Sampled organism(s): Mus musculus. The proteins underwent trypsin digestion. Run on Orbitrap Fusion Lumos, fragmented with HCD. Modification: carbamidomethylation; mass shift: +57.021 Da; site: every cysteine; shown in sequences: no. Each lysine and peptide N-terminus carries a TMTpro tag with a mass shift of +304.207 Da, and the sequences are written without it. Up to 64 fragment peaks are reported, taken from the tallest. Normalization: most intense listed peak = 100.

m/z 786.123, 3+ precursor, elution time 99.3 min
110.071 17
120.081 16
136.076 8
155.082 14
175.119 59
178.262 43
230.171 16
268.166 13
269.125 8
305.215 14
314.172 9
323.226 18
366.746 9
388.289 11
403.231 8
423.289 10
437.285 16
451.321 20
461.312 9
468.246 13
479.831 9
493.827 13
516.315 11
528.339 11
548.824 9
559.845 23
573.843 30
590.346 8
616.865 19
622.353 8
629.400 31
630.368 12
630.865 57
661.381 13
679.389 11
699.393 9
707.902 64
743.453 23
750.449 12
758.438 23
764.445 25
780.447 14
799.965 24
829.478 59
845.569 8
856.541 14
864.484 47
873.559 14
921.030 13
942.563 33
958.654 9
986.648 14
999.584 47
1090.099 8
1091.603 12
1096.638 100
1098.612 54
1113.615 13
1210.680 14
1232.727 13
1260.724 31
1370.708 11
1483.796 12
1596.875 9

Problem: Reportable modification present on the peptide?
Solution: The answer is no.

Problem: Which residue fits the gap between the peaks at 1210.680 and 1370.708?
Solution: A difference of 160.028 is observed; it matches cysteine (C) with carbamidomethylation, residue mass 160.031.

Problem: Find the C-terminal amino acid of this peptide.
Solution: That is arginine (R).

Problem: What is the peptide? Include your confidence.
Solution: RWLLLCNPGLAEIIVER
P(correct): 0.99

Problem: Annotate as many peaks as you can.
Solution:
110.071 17 none
120.081 16 none
136.076 8 none
155.082 14 int. PG
175.119 59 y1
178.262 43 none
230.171 16 none
268.166 13 int. PGL
269.125 8 int. NPG
305.215 14 tag ion
314.172 9 int. LAE
323.226 18 none
366.746 9 none
388.289 11 none
403.231 8 y3
423.289 10 none
437.285 16 b4^2+
451.321 20 none
461.312 9 b1
468.246 13 int. PGLAE
479.831 9 none
493.827 13 b5^2+
516.315 11 y4
528.339 11 none
548.824 9 y10^2+
559.845 23 none
573.843 30 b6^2+
590.346 8 none
616.865 19 none
622.353 8 b7-NH3^2+
629.400 31 y5
630.368 12 b2-NH3
630.865 57 b7^2+
661.381 13 none
679.389 11 b8^2+
699.393 9 b9-NH3^2+
707.902 64 b9^2+
743.453 23 b3-NH3
750.449 12 none
758.438 23 y6
764.445 25 b10^2+
780.447 14 precursor-NH3^3+
799.965 24 b11^2+
829.478 59 y7
845.569 8 a4
856.541 14 b4-NH3
864.484 47 b12^2+
873.559 14 b4
921.030 13 b13^2+
942.563 33 y8
958.654 9 a5
986.648 14 b5
999.584 47 y9
1090.099 8 none
1091.603 12 none
1096.638 100 y10
1098.612 54 none
1113.615 13 none
1210.680 14 y11
1232.727 13 a7
1260.724 31 b7
1370.708 11 y12
1483.796 12 y13
1596.875 9 y14

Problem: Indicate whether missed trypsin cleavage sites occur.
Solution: Missed cleavages: 1; C-terminal to R1.

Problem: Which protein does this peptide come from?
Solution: Glycogen phosphorylase, brain form (Pygb, Q8CI94), residues 491 to 507.

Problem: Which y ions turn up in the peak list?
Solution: y1, y3, y4, y5, y6, y7, y8, y9, y10, y11, y12, y13 and y14.

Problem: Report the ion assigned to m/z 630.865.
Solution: That's b7^2+ at m/z 630.865, in other words the first 7 residues (RWLLLCN), charge 2+.